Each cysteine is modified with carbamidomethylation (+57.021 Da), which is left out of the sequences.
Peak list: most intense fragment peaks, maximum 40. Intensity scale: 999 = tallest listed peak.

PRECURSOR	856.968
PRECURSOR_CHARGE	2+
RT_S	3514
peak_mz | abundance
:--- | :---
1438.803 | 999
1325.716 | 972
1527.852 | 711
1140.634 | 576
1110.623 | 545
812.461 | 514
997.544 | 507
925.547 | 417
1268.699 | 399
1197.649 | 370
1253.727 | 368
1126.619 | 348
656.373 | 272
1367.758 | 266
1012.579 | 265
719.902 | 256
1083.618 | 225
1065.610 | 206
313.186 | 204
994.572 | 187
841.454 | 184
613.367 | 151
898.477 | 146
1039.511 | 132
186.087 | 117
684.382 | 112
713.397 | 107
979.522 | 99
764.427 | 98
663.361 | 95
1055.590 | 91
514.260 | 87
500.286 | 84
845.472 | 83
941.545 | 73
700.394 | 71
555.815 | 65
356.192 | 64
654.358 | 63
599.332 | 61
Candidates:
- GQPSKPFVGVLSAGINAA, 99%
Modifications: none; Formula: C77H125N21O23; Matched intensity: 61%; Cleavages seen: 9 of 17; Protein: Maltose/maltodextrin-binding periplasmic protein (malE, P0AEX9); Taxon: Escherichia coli; Measured neutral mass: 1711.921 Da; Specificity: one end was not made by the enzyme
Identified fragments:
1438.803 → b(15)
1325.716 → b(14)
1527.852 → y(16)
1110.623 → b(11)
997.544 → b(10)
1268.699 → b(13)
1197.649 → b(12)
656.373 → int(PSKPFV)
719.902 → b(15)++
313.186 → int(PSK)
841.454 → b(8)
613.367 → int(PFVGVL)
898.477 → b(9)
186.087 → b(2)
979.522 → b(10)-H2O
764.427 → y(16)++
663.361 → b(14)++
500.286 → int(PFVGV)
555.815 → b(11)++
356.192 → int(AGIN)
654.358 → b(14)-H2O++
599.332 → b(12)++

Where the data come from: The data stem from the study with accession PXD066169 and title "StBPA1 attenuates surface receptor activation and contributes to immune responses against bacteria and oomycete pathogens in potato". Sample species: Solanum tuberosum. The sample: material: recombinant protein (GST-StBPA) in vitro kinase reaction; treatment: MBP-StBAK1 kinase domain. The digestion used trypsin. The spectra were recorded on Q Exactive.